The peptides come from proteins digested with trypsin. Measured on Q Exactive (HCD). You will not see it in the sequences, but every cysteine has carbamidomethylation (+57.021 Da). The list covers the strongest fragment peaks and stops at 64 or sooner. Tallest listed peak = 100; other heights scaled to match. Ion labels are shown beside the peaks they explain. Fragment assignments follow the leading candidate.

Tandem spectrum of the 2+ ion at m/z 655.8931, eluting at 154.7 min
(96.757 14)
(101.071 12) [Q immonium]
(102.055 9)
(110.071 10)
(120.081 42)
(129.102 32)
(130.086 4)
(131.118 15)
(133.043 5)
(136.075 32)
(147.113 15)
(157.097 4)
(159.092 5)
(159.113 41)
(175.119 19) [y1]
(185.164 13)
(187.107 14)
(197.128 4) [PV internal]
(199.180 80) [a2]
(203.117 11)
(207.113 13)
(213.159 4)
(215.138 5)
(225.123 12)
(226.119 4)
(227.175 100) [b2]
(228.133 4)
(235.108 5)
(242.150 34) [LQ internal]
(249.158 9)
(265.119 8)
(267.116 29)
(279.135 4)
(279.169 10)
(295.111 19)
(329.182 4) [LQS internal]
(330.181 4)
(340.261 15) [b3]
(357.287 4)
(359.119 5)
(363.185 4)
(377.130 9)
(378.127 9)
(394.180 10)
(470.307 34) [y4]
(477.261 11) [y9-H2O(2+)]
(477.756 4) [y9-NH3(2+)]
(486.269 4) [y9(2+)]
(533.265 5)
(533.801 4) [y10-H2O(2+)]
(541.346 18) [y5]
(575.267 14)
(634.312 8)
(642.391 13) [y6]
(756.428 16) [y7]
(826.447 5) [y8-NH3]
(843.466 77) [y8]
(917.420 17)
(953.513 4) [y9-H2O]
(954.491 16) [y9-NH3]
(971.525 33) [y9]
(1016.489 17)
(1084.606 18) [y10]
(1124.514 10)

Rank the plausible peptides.
ILLQSNTAPVVR, 0.99